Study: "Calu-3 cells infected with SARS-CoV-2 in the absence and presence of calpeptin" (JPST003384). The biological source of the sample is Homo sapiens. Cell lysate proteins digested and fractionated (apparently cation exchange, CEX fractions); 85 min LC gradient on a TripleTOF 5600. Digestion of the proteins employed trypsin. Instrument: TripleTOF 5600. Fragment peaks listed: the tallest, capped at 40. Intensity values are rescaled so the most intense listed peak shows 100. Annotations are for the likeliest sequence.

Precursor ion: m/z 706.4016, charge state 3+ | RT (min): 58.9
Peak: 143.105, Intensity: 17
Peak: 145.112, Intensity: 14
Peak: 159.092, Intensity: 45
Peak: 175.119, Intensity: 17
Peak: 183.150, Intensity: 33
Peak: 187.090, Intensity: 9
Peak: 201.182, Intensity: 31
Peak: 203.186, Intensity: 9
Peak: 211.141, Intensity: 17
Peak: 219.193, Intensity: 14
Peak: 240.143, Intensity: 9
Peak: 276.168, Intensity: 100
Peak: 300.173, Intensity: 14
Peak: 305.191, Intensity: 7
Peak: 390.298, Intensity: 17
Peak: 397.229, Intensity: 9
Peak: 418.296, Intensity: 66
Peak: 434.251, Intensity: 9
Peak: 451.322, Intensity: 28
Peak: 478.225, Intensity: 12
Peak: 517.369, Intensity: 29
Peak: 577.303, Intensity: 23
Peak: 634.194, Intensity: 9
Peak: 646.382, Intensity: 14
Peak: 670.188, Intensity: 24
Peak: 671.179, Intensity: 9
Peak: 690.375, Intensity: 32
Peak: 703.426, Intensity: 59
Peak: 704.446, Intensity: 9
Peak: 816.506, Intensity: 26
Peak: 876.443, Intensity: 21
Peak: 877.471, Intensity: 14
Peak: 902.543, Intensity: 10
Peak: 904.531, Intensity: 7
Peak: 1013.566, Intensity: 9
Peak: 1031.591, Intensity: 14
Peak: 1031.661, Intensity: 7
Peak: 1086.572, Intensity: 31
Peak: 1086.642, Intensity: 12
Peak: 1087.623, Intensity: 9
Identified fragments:
mz,ion
159.092,W immonium
175.119,y1
276.168,y2
390.298,a1
418.296,b1
478.225,y4
517.369,b2
577.303,y5
690.375,y6
703.426,b4
816.506,b5
876.443,y7
1031.591,b7
Match: [iTRAQ8plex]-IVEGISQPIWLVSDTR (prob. 99%)
Error: -0.3 ppm
Matched intensity: 54%
Bonds covered: 11 of 15
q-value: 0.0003
Protein match: Phosphomevalonate kinase (PMVK, Q15126)
Protein positions: 95-110
Species: Homo sapiens